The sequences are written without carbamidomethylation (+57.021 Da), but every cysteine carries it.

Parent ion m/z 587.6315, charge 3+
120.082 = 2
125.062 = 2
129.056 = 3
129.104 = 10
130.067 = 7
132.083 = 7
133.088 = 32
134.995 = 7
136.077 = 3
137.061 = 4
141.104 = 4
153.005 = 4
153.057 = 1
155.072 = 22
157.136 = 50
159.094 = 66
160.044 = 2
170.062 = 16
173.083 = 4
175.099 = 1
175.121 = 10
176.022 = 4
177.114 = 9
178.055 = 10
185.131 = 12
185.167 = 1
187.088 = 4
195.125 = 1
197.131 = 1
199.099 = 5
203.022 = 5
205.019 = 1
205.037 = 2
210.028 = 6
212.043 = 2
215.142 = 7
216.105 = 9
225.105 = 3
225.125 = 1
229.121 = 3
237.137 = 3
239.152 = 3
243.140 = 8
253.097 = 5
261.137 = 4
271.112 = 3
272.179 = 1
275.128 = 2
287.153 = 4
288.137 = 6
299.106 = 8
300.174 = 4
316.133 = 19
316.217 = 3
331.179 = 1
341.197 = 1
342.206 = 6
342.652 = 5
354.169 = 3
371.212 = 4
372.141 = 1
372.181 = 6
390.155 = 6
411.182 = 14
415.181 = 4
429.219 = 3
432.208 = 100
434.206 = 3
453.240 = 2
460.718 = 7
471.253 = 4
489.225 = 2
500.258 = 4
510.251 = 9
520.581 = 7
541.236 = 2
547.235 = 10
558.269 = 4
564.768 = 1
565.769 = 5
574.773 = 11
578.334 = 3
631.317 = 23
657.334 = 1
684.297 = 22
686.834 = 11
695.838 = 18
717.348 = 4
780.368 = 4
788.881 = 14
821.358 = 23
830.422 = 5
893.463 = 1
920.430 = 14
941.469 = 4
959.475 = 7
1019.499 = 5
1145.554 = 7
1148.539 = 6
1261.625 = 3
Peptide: ALWEIEVVHHDPCR
Probability: 0.90
Modifications: only the fixed ones; Formula: C78H117N23O22S; Calculated mass: 1759.8464 Da; Precursor mass error: +14.9 ppm; Explained intensity: 65%; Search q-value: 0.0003; Taxon: Mus musculus; Observed mass: 1759.873 Da; Order not fixed by the main ion series: A1-L2, P12-C13
Ion assignments: a2 at 157.136 | immonium W at 159.094 | y1 at 175.121 | b2 at 185.131 | int EV at 229.121 | int VH at 237.137 | int HD at 253.097 | int LW-CO at 272.179 | int HH at 275.128 | int WE-CO at 288.137 | int LW at 300.174 | int WE at 316.133 | int IEV at 342.206 | y5^2 at 342.652 | int EIE-H2O at 354.169 | b3 at 371.212 | int EIE at 372.181 | int HHD at 390.155 | y6^2 at 411.182 | y3-NH3 at 415.181 | int LWE at 429.219 | y3 at 432.208 | y7^2 at 460.718 | int EIEV at 471.253 | int VHHD at 489.225 | b4 at 500.258 | y8^2 at 510.251 | y4 at 547.235 | y9-H2O^2 at 565.769 | y9^2 at 574.773 | y10^2 at 631.317 | y5 at 684.297 | y11-H2O^2 at 686.834 | y11^2 at 695.838 | y12-NH3^2 at 780.368 | y12^2 at 788.881 | y6 at 821.358 | y7 at 920.430 | y8 at 1019.499 | y9 at 1148.539 | y10 at 1261.625

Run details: Sample from Mus musculus. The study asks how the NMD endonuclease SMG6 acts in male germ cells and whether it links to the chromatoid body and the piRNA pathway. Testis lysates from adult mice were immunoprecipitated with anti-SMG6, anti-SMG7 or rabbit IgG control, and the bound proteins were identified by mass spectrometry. The sample: material: testis lysate; treatment: immunoprecipitation with anti-SMG7. Digestion was done with trypsin. The peptide ions were fragmented by HCD; the mass spectrometer was LTQ Orbitrap Elite.